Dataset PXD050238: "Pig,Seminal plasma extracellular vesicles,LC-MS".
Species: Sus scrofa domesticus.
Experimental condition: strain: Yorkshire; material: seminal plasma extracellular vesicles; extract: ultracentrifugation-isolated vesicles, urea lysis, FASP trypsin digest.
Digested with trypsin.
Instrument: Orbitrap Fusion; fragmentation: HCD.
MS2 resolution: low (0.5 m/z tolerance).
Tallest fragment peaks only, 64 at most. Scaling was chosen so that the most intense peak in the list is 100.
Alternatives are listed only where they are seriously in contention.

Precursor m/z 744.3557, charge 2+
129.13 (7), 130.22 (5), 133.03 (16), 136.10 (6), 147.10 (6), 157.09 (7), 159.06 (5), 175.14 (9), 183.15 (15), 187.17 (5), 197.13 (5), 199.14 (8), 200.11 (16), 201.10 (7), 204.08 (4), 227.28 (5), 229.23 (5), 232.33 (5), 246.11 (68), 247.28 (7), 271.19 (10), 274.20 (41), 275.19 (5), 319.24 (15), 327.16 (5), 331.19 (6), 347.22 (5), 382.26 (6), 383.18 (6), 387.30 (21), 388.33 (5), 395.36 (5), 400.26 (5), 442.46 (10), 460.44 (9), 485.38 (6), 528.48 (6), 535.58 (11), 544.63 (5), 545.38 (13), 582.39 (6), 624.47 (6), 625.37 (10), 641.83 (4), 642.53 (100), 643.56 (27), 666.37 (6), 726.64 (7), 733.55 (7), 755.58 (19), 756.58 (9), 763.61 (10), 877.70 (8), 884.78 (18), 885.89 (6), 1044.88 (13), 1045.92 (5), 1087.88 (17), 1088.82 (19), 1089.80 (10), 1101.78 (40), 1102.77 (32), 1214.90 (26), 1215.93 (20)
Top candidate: C[Carbamidomethyl]LLGC[Carbamidomethyl]ELPPEGSR
Match probability: 99%
Modified residues: carbamidomethylation on C1 and carbamidomethylation on C5
Elemental formula: C61H102N18O21S2
Share of listed intensity explained: 64%
Cleavages seen: 9 of 12
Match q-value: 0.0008
Observed mass: 1486.697 Da
Residues the ladder does not order: C1-L2, P9-E10, G11-S12
Marked peaks:
129.13 7 unassigned
130.22 5 unassigned
133.03 16 a1
136.10 6 unassigned
147.10 6 unassigned
157.09 7 unassigned
159.06 5 unassigned
175.14 9 y1
183.15 15 unassigned
187.17 5 unassigned
197.13 5 unassigned
199.14 8 unassigned
200.11 16 unassigned
201.10 7 unassigned
204.08 4 unassigned
227.28 5 unassigned
229.23 5 unassigned
232.33 5 unassigned
246.11 68 a2
247.28 7 unassigned
271.19 10 unassigned
274.20 41 b2
275.19 5 unassigned
319.24 15 y3
327.16 5 unassigned
331.19 6 unassigned
347.22 5 unassigned
382.26 6 unassigned
383.18 6 unassigned
387.30 21 b3
388.33 5 b3+i
395.36 5 unassigned
400.26 5 unassigned
442.46 10 unassigned
460.44 9 unassigned
485.38 6 unassigned
528.48 6 y5-17
535.58 11 unassigned
544.63 5 unassigned
545.38 13 y5
582.39 6 unassigned
624.47 6 y6-18
625.37 10 y6-17
641.83 4 unassigned
642.53 100 y6
643.56 27 y6+i
666.37 6 unassigned
726.64 7 unassigned
733.55 7 b6
755.58 19 y7
756.58 9 y7+i
763.61 10 unassigned
877.70 8 unassigned
884.78 18 y8
885.89 6 y8+i
1044.88 13 y9
1045.92 5 y9+i
1087.88 17 unassigned
1088.82 19 unassigned
1089.80 10 unassigned
1101.78 40 y10
1102.77 32 y10+i
1214.90 26 y11
1215.93 20 y11+i